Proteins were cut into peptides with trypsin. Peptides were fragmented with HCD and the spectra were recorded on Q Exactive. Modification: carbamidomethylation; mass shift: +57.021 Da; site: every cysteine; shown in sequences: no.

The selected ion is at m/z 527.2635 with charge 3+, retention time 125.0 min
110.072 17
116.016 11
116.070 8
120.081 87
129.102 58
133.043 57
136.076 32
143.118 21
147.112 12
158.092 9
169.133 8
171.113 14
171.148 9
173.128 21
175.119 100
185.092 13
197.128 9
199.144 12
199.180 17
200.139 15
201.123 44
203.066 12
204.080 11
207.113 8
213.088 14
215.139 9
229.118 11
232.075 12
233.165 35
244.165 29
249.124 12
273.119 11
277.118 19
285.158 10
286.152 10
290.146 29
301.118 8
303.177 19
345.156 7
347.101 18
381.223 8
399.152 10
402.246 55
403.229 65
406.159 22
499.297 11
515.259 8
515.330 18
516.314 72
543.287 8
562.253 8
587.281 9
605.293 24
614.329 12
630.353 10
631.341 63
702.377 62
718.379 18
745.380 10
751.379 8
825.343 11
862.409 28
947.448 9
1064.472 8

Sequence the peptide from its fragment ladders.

The neutral mass of the precursor (m/z 527.2635, 3+) is 1578.769 Da.

y ladder, starting at 19.018 for water plus a proton, read from the C-terminus:
y1 175.119: +156.101 = R
y2 290.146: +115.027 = D
y3 403.229: +113.083 = L/I
y4 516.314: +113.085 = L/I
y5 631.341: +115.027 = D
y6 702.377: +71.036 = A
y7 862.409: +160.032 = C(+57.02)
From the last y ion to the intact peptide (MH+): 717.37 = an open gap

b ladder as read from the N-terminus, with a proton (1.007) as the base:
b2 200.139: +199.132 = a mass that would fit A + K
b? 605.293: +405.154 = an open gap
b? 718.379: +113.086 = L/I
b? 1064.472: +346.093 = a mass that would fit C(+57.02) + W

Together the steps give [199.132 Da][405.154 Da]LCADLLDR, with each open stretch written as its mass. L is written for L/I.

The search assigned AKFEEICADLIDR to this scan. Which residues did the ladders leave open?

- AK: calculated 199.132, observed 199.132
- FEE: calculated 405.154, observed 405.154
Its calculated mass is 1578.771 Da, and the precursor gives 1578.769.

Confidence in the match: 0.99
Fragment ions: F immonium (120.081) | C(cam) immonium (133.043) | y1-NH3+ (158.092) | y1+ (175.119) | b2+ (200.139) | int(DL-CO) (201.123) | int(CA-CO) (204.080) | int(DL) (229.118) | int(CA) (232.075) | int(FE-CO) (249.124) | y2-NH3+ (273.119) | int(FE) (277.118) | y2+ (290.146) | int(ICA) (345.156) | int(CAD) (347.101) | y3+ (403.229) | int(FEE) (406.159) | y4+ (516.314) | b5-H2O+ (587.281) | b5+ (605.293) | y5+ (631.341) | y6+ (702.377) | b6+ (718.379) | y7+ (862.409) | b9+ (1064.472)